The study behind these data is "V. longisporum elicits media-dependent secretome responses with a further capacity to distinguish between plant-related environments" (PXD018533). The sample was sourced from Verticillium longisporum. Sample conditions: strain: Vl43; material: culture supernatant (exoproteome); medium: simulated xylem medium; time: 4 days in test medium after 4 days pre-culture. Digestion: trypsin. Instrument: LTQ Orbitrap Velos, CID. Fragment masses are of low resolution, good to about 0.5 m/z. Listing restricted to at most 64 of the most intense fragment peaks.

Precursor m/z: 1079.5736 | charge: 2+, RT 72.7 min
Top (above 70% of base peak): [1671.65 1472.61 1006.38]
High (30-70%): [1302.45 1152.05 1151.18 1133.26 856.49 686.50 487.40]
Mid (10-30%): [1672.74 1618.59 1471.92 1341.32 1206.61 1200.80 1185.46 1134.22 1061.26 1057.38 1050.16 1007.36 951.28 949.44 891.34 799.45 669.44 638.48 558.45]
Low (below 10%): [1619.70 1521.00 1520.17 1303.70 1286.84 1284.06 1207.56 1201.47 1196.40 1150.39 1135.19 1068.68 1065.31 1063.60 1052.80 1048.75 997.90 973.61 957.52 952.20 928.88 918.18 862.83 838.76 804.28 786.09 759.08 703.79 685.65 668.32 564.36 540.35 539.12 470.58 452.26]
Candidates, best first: {"[+27.9949]-SAAAAVLFLTDITGIQAPENK": "90%"}
Precursor mass error: +0.4 ppm
Intensity explained: 44%
Bonds covered: 8 of 20
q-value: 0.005
Assignments: {"487.40": "y4", "558.45": "y5", "686.50": "y6", "799.45": "y7", "856.49": "y8", "957.52": "y9", "1185.46": "y11", "951.28": "y18 2+", "973.61": "b10", "1201.47": "b12", "1302.45": "b13", "1472.61": "b15", "1671.65": "b17", "540.35": "y5-H2O", "668.32": "y6-H2O", "1672.74": "b17 isotope"}